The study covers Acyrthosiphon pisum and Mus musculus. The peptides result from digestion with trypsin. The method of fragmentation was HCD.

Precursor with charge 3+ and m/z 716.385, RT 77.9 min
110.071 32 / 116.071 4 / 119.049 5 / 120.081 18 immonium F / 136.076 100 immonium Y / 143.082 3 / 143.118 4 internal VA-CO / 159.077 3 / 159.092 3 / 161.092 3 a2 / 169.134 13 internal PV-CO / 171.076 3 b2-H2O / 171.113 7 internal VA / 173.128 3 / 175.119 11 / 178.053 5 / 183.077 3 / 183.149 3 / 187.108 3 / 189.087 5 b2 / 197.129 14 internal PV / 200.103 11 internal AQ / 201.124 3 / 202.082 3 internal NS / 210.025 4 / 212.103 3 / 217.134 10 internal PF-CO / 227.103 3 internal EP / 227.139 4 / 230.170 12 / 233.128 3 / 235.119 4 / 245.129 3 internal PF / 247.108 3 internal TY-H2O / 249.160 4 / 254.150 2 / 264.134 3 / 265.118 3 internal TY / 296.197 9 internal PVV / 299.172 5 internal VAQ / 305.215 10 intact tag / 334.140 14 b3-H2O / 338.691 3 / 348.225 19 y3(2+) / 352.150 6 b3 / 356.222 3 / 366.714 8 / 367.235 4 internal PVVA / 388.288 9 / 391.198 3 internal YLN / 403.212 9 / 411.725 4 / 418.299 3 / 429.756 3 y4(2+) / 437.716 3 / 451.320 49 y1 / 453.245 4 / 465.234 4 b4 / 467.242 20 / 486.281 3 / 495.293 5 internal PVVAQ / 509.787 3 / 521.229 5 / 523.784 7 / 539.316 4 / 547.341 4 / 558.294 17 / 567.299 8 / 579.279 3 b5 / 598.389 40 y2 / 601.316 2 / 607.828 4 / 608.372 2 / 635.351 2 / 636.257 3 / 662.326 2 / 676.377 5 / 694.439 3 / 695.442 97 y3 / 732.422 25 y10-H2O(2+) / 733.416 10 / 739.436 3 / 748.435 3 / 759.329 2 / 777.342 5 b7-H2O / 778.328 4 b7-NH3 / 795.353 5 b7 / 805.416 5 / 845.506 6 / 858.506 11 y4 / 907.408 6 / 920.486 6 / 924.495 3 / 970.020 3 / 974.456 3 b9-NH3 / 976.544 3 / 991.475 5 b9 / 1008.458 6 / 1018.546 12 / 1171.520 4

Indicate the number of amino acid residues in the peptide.
A total of 16 residues.

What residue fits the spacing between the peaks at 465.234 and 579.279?
Measured gap 114.045 versus residue mass 114.043: a match to asparagine (N).

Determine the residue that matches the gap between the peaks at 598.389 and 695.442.
Subtraction gives 97.053, which matches the residue mass of proline (P) (97.053).

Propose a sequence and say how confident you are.
STYLNSEPVVAQYPFK[TMTpro] (prob. 99%)